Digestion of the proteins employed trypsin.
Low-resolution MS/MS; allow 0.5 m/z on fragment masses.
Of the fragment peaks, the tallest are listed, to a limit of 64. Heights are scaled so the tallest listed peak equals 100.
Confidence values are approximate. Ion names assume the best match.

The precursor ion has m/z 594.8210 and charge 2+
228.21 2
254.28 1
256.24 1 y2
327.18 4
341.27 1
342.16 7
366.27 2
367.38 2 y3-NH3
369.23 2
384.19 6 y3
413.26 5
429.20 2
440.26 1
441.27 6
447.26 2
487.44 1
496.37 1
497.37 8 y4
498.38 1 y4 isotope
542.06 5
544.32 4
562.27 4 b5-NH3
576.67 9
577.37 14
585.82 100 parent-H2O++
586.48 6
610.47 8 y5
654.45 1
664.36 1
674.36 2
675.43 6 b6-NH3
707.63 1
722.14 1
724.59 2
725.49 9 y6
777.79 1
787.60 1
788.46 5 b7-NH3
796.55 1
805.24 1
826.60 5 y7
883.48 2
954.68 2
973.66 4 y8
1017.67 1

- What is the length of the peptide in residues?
  Residues: 10.

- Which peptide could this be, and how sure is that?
  QSFTDLIQTK[+8.0142]
Estimated probability: 99%

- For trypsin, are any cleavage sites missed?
  None.

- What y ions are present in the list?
  y2, y3, y4, y5, y6, y7 and y8.

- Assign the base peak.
  m/z 585.82 = parent-H2O++; the whole peptide after loss of water.